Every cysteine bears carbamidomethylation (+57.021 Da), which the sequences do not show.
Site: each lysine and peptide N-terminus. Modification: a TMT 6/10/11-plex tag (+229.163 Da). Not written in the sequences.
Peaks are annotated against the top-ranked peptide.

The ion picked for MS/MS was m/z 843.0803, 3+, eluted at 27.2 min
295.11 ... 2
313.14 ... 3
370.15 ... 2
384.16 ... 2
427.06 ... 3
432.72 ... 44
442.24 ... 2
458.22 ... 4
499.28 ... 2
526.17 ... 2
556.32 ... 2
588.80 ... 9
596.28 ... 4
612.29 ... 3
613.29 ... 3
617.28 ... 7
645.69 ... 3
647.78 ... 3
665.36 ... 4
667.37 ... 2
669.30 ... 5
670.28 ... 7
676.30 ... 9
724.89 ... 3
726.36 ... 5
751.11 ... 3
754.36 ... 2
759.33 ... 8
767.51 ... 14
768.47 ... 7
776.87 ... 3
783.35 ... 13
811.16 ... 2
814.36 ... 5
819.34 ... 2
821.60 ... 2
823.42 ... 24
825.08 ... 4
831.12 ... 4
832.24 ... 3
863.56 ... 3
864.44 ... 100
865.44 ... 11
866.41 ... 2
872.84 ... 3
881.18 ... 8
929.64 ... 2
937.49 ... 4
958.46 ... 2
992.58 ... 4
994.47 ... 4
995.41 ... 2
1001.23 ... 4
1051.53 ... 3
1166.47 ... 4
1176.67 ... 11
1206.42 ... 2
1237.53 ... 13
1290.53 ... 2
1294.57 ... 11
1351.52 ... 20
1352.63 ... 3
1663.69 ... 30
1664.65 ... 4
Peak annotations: 432.72 -> y10^2, 442.24 -> y4, 458.22 -> b4, 499.28 -> y5, 556.32 -> y6, 588.80 -> y13^2, 596.28 -> y7-17, 612.29 -> b6, 617.28 -> y14^2, 647.78 -> b16^2, 667.37 -> b17-18^2, 669.30 -> b7, 670.28 -> y8, 676.30 -> b17^2, 724.89 -> b18^2, 726.36 -> b8, 759.33 -> b19-18^2, 767.51 -> y18^2 or y9, 783.35 -> b9, 823.42 -> b20-18^2, 864.44 -> y10, 865.44 -> y10 13C, 872.84 -> y21^2, 937.49 -> b11, 992.58 -> y11, 994.47 -> b12, 995.41 -> b12 13C, 1051.53 -> b13, 1166.47 -> b14, 1176.67 -> y13, 1237.53 -> b15, 1290.53 -> y15, 1294.57 -> b16, 1351.52 -> b17, 1352.63 -> b17 13C, 1663.69 -> b20, 1664.65 -> b20 13C
Likeliest peptide: GGGGPGGGGPGGGS[Formyl]AGGPSQPPGGGGPGIR
ID confidence: 90%
PTMs: formylation on S14 | Molecular formula: C101[13C]4H164N35[15N]O37 | Calculated monoisotopic mass: 2526.2163 Da | Precursor mass error: +1.1 ppm | Matched intensity: 82% | Cleavages seen: 19 of 29 | Protein: Far upstream element-binding protein 2 (KHSRP, Q92945) | Protein's organism: Homo sapiens | Observed mass: 2526.219 Da | Order not fixed by the main ion series: G1-G4, P5-G6, P10-G11, P27-R30

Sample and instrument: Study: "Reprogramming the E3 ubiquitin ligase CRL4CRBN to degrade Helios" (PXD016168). The sample was taken from Homo sapiens. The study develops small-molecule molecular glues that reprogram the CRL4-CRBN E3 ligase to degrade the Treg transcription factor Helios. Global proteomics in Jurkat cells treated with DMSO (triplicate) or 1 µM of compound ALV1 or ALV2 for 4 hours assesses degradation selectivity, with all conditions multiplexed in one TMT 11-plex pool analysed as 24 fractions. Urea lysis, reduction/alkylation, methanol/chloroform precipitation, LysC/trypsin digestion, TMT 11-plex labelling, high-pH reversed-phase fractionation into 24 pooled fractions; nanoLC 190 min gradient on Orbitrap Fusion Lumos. Conditions of this sample: run type: fraction series; strain: Jurkat; material: cells; health: T-cell acute lymphoblastic leukemia cell line; time: 4 hours; tmt channels: vehicle (DMSO) x3, ALV1 1 µM, ALV2 1 µM; fraction: 2. Enzymatic digestion was performed using trypsin. Peptides were fragmented with CID and the spectra were recorded on Orbitrap Fusion Lumos. Fragments were measured at unit resolution, so match them within 0.5 m/z.